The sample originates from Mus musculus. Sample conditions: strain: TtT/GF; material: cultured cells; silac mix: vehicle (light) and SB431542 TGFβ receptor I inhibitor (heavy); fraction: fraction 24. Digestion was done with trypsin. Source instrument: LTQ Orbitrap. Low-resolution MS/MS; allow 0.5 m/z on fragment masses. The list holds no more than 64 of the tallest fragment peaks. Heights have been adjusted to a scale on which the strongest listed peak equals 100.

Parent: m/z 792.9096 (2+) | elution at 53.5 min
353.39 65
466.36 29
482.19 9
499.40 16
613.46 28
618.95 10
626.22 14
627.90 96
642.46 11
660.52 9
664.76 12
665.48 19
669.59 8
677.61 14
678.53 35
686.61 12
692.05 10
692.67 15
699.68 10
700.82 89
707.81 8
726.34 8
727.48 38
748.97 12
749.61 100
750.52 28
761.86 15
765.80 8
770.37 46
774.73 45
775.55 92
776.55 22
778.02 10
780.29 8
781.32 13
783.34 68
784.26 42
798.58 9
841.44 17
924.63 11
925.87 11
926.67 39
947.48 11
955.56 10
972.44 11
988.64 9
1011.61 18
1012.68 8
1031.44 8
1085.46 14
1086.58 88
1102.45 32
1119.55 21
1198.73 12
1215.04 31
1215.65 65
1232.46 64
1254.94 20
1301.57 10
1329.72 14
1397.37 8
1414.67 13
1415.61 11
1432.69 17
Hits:
- AIANEC(cam)QANFISIK(+6), very high
Formula: C62[13C]6H111N19O22S; Calculated monoisotopic mass: 1583.8073 Da; Precursor error: -1.7 ppm; Share of listed intensity explained: 44%; Backbone bonds with an ion: 11 of 13; Protein: Transitional endoplasmic reticulum ATPase (Vcp, Q01853); Protein positions: 530-543; Order taken from the database: A1-I2, S12-I13
Marked peaks: y3 (353.39) | y4 (466.36) | b5-NH3 (482.19) | b5 (499.40) | y5 (613.46) | y11 2+ (665.48) | y12-H2O 2+ (692.05) | y12 2+ (700.82) | y6 (727.48) | b7-NH3 (770.37) | y7 (798.58) | b8-NH3 (841.44) | y8 (926.67) | b9 (972.44) | y9 (1086.58) | b10 (1119.55) | y10 (1215.65) | b11 (1232.46) | b12-H2O (1301.57) | y11 (1329.72) | b13-H2O (1414.67) | b13-H2O isotope (1415.61) | b13 (1432.69)